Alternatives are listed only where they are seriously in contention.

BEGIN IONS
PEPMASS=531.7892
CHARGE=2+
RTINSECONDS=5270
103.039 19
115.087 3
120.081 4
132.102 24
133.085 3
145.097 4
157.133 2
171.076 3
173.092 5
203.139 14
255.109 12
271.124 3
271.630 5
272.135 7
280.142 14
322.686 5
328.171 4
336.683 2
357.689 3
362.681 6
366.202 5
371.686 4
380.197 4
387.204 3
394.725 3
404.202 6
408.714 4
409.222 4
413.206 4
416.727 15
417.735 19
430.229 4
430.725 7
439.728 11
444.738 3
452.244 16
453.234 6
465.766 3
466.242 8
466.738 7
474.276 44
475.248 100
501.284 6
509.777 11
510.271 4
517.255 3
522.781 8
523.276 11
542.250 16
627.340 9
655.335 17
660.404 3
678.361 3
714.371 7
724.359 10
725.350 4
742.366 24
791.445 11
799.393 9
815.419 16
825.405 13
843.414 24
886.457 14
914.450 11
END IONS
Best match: DRMRLSTAL [99%]
Elemental formula: C43H79N15O14S; Calculated monoisotopic mass: 1061.5652 Da; Share of listed intensity explained: 44%; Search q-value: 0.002; Organism: Homo sapiens; Stretches of unproven order: none
Marked peaks: {"y1": 132.102, "TA-CO internal": 145.097, "TA internal": 173.092, "y2": 203.139, "b2-NH3": 255.109, "b4-NH3^2": 271.630, "b2": 272.135, "b4^2": 280.142, "b5-NH3^2": 328.171, "b5^2": 336.683, "b6-NH3^2": 371.686, "b6^2": 380.197, "b7^2": 430.725, "y8-NH3^2": 465.766, "b8^2": 466.242, "y8^2": 474.276, "precursor-H2O^2": 522.781, "precursor-NH3^2": 523.276, "b4-NH3": 542.250, "b5-NH3": 655.335, "y6": 660.404, "b6-NH3": 742.366, "y7": 791.445, "b7-NH3": 843.414, "b8-NH3": 914.450}

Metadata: The sample derives from Homo sapiens. Conditions of this sample: material: peripheral blood mononuclear cells; clinical group: acute myeloid leukemia; extract: HLA-bound peptides (immunoprecipitation). Keep in mind that nobody digested this sample with a protease before measuring it. Fragmented using HCD.